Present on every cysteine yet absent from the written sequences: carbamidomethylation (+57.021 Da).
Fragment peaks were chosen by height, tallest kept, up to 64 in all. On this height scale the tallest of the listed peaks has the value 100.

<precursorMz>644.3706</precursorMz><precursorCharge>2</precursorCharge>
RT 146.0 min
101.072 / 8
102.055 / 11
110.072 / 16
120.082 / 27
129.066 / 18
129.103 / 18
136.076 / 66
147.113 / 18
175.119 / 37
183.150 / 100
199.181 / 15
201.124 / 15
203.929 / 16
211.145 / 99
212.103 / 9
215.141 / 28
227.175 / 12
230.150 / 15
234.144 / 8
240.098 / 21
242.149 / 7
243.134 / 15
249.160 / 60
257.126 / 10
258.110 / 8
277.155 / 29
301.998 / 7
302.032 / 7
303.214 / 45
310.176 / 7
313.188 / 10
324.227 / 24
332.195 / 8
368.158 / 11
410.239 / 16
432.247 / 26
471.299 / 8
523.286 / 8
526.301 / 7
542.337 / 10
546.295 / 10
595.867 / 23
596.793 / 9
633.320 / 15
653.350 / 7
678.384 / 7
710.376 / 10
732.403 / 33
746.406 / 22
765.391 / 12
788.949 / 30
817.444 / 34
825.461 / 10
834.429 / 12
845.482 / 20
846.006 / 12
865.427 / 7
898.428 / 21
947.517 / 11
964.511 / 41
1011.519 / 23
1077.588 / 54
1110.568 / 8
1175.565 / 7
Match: PIIFALSNPTSK
Probability correct: 0.99
Chemical formula: C60H98N14O17 | Theoretical neutral mass: 1286.7234 Da | Precursor error: +2.5 ppm | Intensity explained: 39% | Backbone bonds with an ion: 9 of 11
Assignments:
120.082 immonium F
129.103 y1-H2O
147.113 y1
183.150 a2
211.145 b2
234.144 y2
324.227 b3
332.195 int IFA
432.247 y4
471.299 b4
542.337 b5
546.295 y5
633.320 y6
746.406 y7
817.444 y8
964.511 y9
1077.588 y10

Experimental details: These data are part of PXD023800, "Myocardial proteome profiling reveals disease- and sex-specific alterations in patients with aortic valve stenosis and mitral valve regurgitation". Sample origin: Homo sapiens. Sample details: run type: pooled QC; method: Q Exactive HF-X, label-free data-dependent acquisition, unfractionated. Proteins were proteolysed with trypsin. Frag. method: HCD.